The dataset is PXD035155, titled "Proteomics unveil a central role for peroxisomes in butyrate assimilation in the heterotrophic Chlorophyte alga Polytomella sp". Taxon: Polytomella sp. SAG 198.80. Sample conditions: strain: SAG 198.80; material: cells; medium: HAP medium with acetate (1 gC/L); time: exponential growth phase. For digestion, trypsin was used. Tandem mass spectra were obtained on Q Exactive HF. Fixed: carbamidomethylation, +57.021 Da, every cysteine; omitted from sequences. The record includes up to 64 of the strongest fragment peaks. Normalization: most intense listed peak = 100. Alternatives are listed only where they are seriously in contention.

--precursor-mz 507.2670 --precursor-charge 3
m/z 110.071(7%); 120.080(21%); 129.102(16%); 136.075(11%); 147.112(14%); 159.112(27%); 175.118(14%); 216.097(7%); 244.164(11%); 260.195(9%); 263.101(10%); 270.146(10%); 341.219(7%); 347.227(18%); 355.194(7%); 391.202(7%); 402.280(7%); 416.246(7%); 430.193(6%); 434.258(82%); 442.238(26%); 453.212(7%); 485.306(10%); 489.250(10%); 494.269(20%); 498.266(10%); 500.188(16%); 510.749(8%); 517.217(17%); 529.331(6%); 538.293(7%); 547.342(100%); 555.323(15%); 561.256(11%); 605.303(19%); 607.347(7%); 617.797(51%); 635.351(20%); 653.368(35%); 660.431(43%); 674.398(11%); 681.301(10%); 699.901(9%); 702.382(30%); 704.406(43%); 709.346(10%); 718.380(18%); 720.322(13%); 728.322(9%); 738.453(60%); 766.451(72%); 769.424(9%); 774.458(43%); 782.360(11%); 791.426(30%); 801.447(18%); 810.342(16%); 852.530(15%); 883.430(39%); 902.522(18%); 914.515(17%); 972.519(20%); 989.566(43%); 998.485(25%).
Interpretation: SVNETSGANLLSSLK 0.99
PTMs: none
Elemental formula: C63H110N18O25
Share of listed intensity explained: 36%
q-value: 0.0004
Protein: Mitochondrial ATP synthase subunit ASA6 (PPAR00522_LOCUS7081, E6PBK8)
Location: 38-52
Measured neutral mass: 1518.779 Da
Residues the ladder does not order: S1-E4, G7-A8
What each peak is:
547.34 → y5
434.26 → y4
660.43 → y6
774.46 → y7
989.57 → y10
159.11 → a2
972.52 → y10-NH3
902.52 → y9
347.23 → y3
129.10 → y1-H2O
147.11 → y1
260.20 → y2
728.32 → b8-H2O
341.22 → int NLL
216.10 → int SGA
416.25 → y4-H2O
529.33 → y5-H2O
430.19 → b4